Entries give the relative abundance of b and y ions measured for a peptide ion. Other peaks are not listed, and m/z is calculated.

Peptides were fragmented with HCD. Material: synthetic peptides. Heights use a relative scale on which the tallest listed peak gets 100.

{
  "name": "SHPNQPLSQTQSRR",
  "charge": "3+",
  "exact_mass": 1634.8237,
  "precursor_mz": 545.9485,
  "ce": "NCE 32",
  "msms": {"175.119": [1, "y1"], "225.098": [28, "b2"], "322.151": [1, "b3"], "431.728": [1, "y7^2"], "488.270": [1, "y8^2"], "536.797": [4, "y9^2"], "564.253": [1, "b5"], "600.826": [2, "y10^2"], "647.358": [1, "y5"], "657.847": [4, "y11^2"], "706.374": [100, "y12^2"], "775.417": [1, "y6"], "862.449": [1, "y7"], "1072.586": [1, "y9"]}
}

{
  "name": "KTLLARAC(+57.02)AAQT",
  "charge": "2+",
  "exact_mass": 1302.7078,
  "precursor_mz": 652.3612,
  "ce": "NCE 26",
  "msms": {"120.066": [6, "y1"], "230.150": [8, "b2"], "248.124": [15, "y2"], "319.161": [4, "y3"], "343.234": [4, "b3"], "456.318": [6, "b4"], "493.284": [10, "b9^2"], "528.803": [24, "b10^2"], "592.832": [100, "b11^2"], "754.493": [3, "b7"], "777.367": [6, "y7"], "848.404": [17, "y8"], "914.524": [4, "b8"], "961.488": [16, "y9"], "985.561": [12, "b9"], "1056.598": [33, "b10"], "1074.572": [25, "y10"], "1175.620": [32, "y11"], "1184.657": [5, "b11"]}
}

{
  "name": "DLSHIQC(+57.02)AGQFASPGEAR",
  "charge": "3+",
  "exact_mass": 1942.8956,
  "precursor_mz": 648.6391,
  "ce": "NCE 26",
  "msms": {"175.119": [7, "y1"], "229.118": [4, "b2"], "246.156": [9, "y2"], "265.140": [29, "y5^2"], "308.656": [13, "y6^2"], "417.709": [12, "y8^2"], "427.695": [11, "b7^2"], "432.220": [9, "y4"], "463.213": [24, "b8^2"], "491.724": [18, "b9^2"], "529.273": [84, "y5"], "555.753": [33, "b10^2"], "566.293": [10, "b5"], "616.305": [100, "y6"], "629.288": [46, "b11^2"], "664.806": [7, "b12^2"], "687.342": [93, "y7"], "694.352": [19, "b6"], "708.322": [3, "b13^2"], "834.410": [63, "y8"], "854.383": [18, "b7"], "925.420": [20, "b8"], "962.469": [8, "y9"], "982.441": [23, "b9"], "1019.490": [8, "y10"], "1110.500": [47, "b10"], "1257.568": [3, "b11"]}
}